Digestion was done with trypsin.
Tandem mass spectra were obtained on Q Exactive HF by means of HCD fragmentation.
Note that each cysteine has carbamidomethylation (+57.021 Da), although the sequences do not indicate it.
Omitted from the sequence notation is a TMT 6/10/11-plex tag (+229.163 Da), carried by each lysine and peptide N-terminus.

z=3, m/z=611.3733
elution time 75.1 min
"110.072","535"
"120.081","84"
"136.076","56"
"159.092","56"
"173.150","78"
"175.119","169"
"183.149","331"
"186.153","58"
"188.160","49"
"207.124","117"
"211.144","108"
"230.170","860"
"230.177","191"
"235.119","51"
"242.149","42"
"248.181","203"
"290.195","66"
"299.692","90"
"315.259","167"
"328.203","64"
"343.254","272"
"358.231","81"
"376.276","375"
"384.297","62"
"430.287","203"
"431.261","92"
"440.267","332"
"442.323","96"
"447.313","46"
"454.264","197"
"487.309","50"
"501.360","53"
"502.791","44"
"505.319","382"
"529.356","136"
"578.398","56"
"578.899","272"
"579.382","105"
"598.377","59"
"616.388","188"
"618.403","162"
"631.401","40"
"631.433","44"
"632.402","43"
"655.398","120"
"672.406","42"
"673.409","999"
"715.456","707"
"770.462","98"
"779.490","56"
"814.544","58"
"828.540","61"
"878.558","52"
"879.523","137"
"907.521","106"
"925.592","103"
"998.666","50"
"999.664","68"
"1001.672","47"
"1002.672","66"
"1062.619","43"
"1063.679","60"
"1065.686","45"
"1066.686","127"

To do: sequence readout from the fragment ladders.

The precursor ion (m/z 611.3733, charge 3+) has a neutral mass of 1831.098 Da.

y series, read from the C-terminus, starting from water plus a proton (19.018):
y1 376.276: +357.258 = K(+229.16)
y2 505.319: +129.043 = E
y3 618.403: +113.084 = L/I
y4 715.456: +97.053 = P
y5 828.540: +113.084 = L/I
y6 925.592: +97.052 = P
From the last y ion to the whole peptide (MH+): 906.51 = a gap, not read here

b ions: N-terminus first, starting mass one proton (1.007):
b1 343.254: +342.247 = L/I with the terminal +229.16
b2 430.287: +87.033 = S
b3 529.356: +99.069 = V
b4 616.388: +87.032 = S
b5 673.409: +57.021 = G
b6 770.462: +97.053 = P
b7 907.521: +137.059 = H

Record: peptide LSVSGPHPLPIEK, matched; mass 1831.097 Da, calculated. The ladders do not distinguish L from I.

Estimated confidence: very high, 99%
Interpreted peaks:
m/z 376.276: y1
m/z 505.319: y2
m/z 618.403: y3
m/z 715.456: y4
m/z 358.231: y4(2+)
m/z 828.540: y5
m/z 925.592: y6
m/z 343.254: b1
m/z 430.287: b2
m/z 529.356: b3
m/z 616.388: b4
m/z 673.409: b5
m/z 770.462: b6
m/z 907.521: b7
m/z 454.264: b7(2+)
m/z 502.791: b8(2+)
m/z 487.309: y2-H2O
m/z 598.377: b4-H2O
m/z 655.398: b5-H2O
m/z 315.259: a1
m/z 501.360: a3
m/z 879.523: a7
m/z 183.149: int PL-CO
m/z 207.124: int PH-CO
m/z 211.144: int PL
m/z 235.119: int PH
m/z 110.072: immonium H
m/z 230.170: intact tag